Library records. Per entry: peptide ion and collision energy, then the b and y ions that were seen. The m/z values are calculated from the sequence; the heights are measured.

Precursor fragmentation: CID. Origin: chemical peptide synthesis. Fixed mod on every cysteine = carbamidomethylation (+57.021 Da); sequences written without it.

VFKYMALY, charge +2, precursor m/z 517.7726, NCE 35
182.0812 480 y1
247.1441 180 b2
295.1652 340 y2
366.2024 100 y3
370.6936 60 b6++
375.2391 50 b3
427.2357 480 b7++
468.2384 40 y7++
497.2428 50 y4
538.3024 40 b4
660.3062 110 y5
669.3429 160 b5
740.3800 370 b6
788.4011 779 y6
853.4641 999 b7
935.4695 120 y7

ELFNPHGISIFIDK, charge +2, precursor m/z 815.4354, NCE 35
262.1397 114 y2
375.2238 68 y3
504.2453 68 b4
515.2900 250 y9++
522.2922 159 y4
554.7929 114 b10++
563.8164 182 y10++
620.8379 114 y11++
635.3763 68 y5
694.3721 295 y12++
722.4083 272 y6
738.3569 114 b6
750.9141 136 y13++
795.3784 45 b7
835.4924 68 y7
892.5139 477 y8
908.4625 159 b8
995.4945 68 b9
1029.5728 159 y9
1108.5786 114 b10
1126.6255 999 y10
1240.6685 114 y11
1255.6470 91 b11
1368.7311 159 b12
1387.7368 45 y12
1483.7579 114 b13

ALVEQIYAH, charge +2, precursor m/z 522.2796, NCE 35
156.0768 42 y1
185.1284 312 b2
227.1139 94 y2
284.1969 281 b3
380.6848 42 y6++
390.1772 593 y3
413.2395 219 b4
430.2191 999 y7++
486.7611 146 y8++
503.2613 572 y4
541.2980 166 b5
631.3198 406 y5
654.3821 437 b6
760.3624 916 y6
817.4454 114 b7
859.4308 801 y7
888.4825 62 b8

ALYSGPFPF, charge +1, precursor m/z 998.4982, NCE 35
348.1918 10 b3
410.2074 30 y3
492.2453 20 b5
507.2602 270 y4
564.2817 300 y5
589.2980 20 b6
651.3137 999 y6
736.3665 649 b7
814.3770 440 y7
833.4192 100 b8

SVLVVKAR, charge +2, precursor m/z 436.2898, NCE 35
175.1190 40 y1
187.1077 230 b2
237.1634 20 y4++
246.1561 60 y2
286.6976 60 y5++
300.1918 240 b3
343.2396 999 y6++
374.2510 170 y3
392.7738 50 y7++
399.2602 110 b4
473.3195 539 y4
498.3286 30 b5
572.3879 390 y5
685.4719 320 y6
697.4607 20 b7

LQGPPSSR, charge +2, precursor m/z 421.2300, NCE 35
175.1190 10 y1
242.1499 400 b2
272.1479 20 y5++
299.1714 70 b3
300.6586 20 y6++
349.1830 20 y3
364.6879 60 y7++
446.2358 10 y4
543.2885 100 y5
600.3100 999 y6

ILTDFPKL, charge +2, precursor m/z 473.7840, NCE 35
227.1754 360 b2
260.1969 20 y2
328.2231 50 b3
357.2496 50 y3
360.7000 70 y6++
408.2367 90 b7++
417.2420 110 y7++
443.2500 40 b4
504.3181 60 y4
590.3184 20 b5
619.3450 70 y5
687.3712 70 b6
720.3926 999 y6
815.4662 60 b7
833.4767 60 y7

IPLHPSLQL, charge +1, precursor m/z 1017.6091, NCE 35
373.2445 30 y3
460.2766 20 y4
461.2871 669 b4
557.3293 849 y5
558.3398 70 b5
645.3719 160 b6
694.3882 739 y6
758.4559 599 b7
807.4723 230 y7
886.5145 999 b8
904.5251 579 y8